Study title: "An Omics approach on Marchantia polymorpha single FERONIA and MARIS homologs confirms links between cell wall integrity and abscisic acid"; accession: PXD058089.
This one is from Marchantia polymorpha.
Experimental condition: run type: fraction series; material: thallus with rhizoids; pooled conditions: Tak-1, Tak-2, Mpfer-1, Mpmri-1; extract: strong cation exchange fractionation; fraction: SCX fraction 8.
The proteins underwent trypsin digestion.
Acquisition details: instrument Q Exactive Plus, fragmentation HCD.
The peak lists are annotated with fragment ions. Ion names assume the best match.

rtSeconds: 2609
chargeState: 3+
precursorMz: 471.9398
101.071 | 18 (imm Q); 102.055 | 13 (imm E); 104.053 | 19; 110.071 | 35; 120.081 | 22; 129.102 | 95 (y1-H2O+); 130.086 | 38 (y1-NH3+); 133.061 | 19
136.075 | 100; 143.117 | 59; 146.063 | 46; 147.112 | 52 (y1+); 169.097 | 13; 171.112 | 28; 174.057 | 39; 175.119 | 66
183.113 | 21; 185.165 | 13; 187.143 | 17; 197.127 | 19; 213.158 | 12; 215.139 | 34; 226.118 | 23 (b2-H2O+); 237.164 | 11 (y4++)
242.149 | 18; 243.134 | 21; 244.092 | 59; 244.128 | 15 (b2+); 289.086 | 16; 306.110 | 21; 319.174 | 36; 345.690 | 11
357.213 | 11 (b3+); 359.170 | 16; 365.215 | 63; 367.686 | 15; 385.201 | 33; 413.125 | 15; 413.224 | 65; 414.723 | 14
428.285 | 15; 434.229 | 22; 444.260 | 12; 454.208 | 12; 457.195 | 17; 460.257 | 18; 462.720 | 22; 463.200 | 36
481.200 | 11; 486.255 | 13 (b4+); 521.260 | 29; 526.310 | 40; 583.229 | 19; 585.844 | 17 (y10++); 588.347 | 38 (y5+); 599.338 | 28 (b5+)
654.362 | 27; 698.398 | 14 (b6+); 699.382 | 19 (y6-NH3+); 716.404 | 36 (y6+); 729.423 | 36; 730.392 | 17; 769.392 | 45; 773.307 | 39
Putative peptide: DKIEIVQDGIRK
Match confidence: very high
Elemental formula: C61H108N18O20 | Matched intensity: 24% | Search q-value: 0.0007 | Measured neutral mass: 1412.798 Da